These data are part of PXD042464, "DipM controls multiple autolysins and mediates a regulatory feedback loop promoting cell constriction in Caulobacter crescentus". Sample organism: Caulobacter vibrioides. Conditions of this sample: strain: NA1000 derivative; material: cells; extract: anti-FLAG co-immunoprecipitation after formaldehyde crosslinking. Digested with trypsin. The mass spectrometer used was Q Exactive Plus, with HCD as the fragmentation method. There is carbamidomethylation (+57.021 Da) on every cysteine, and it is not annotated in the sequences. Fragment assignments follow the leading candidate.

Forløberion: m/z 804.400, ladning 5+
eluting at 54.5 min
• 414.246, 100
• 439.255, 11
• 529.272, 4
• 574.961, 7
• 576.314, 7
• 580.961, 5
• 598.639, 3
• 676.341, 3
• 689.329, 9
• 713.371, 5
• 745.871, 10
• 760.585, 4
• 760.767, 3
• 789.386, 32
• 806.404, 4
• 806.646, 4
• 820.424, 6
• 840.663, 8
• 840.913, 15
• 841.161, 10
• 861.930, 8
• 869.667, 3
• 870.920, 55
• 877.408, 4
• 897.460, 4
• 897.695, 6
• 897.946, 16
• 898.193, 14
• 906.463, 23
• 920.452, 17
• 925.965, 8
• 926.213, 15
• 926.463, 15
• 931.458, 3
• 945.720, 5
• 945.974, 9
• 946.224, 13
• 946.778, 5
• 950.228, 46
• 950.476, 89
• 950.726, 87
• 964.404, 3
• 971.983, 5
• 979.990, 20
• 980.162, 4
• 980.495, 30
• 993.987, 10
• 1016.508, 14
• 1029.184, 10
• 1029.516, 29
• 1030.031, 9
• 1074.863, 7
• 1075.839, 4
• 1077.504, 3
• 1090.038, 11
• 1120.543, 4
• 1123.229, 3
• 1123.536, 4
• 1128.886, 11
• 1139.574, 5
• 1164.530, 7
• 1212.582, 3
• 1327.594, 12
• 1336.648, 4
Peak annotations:
mz,ion
414.246,y4
529.272,y5
676.341,y6
877.408,y8
689.329,y12++
745.871,y13++
789.386,y14++
870.920,y15++
920.452,y16++
993.987,y17++
980.162,y27+++
1029.184,y28+++
1074.863,y29+++
1120.543,y30+++
1016.508,b19++
1090.038,b20++
1139.574,b21++
971.983,b18-H2O++
1212.582,b22-NH3++
439.255,internal PLLD
576.314,internal PLLDH
713.371,internal PLLDHH
1029.516,y28+++ iso1
Ranked matches: {"GYPLLDHHFTPRPGAAETAFVYSISRQESNFDPAAR": "90%"}
Chemical formula: C181H265N51O54 | Calculated mass: 4016.9558 Da | Explained intensity: 39% | Cleavages seen: 14 of 35 | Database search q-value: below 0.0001 | Protein: Soluble lytic murein transglycosylase SdpA (sdpA, A0A0H3C7P1) | Protein positions: 512-547 | Taxon: Caulobacter vibrioides